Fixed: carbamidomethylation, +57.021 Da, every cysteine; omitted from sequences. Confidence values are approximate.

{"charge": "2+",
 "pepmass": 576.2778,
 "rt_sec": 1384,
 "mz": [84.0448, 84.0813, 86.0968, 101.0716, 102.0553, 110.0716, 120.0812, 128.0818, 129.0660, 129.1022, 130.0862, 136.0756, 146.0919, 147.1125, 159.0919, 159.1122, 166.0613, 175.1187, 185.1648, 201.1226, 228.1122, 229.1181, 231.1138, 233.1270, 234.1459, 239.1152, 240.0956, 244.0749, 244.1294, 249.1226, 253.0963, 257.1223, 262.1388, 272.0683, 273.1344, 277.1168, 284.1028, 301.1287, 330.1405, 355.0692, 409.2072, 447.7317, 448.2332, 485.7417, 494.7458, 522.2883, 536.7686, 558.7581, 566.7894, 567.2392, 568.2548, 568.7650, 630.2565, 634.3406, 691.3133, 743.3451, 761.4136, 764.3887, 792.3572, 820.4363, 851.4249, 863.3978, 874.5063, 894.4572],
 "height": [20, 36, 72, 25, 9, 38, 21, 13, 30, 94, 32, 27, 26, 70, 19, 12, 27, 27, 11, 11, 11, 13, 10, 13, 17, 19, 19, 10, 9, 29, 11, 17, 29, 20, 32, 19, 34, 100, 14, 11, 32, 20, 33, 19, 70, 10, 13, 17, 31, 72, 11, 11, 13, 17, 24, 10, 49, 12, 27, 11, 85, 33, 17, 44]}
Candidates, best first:
#1 YHSNQIFDK, probability 99%
Elemental formula: C52H74N14O16; Precursor mass error: +0.3 ppm; Share of listed intensity explained: 50%; Backbone bonds with an ion: 7 of 8; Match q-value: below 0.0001; Source protein: Uncharacterized protein (A0A7M7IUA6); Location: 434-442; Species: Nasonia vitripennis; Measured neutral mass: 1150.541 Da
Ion assignments: 147.1125: y1; 262.1388: y2; 409.2072: y3; 522.2883: y4; 764.3887: y6; 851.4249: y7; 494.7458: y8^2; 301.1287: b2; 630.2565: b5; 743.3451: b6; 129.1022: y1-H2O; 130.0862: y1-NH3; 244.1294: y2-H2O; 485.7417: y8-H2O^2; 273.1344: a2; 330.1405: int. SNQ; 84.0448: Imm-Q-NH3; 84.0813: Imm-K-NH3; 86.0968: Imm-L/I; 101.0716: Imm-Q; 110.0716: Imm-H; 120.0812: Imm-F; 136.0756: Imm-Y

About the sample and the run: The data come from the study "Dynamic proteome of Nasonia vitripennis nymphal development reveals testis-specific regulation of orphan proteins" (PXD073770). Sample: Nasonia vitripennis. Proteolysis: trypsin. Instrument | Q Exactive HF.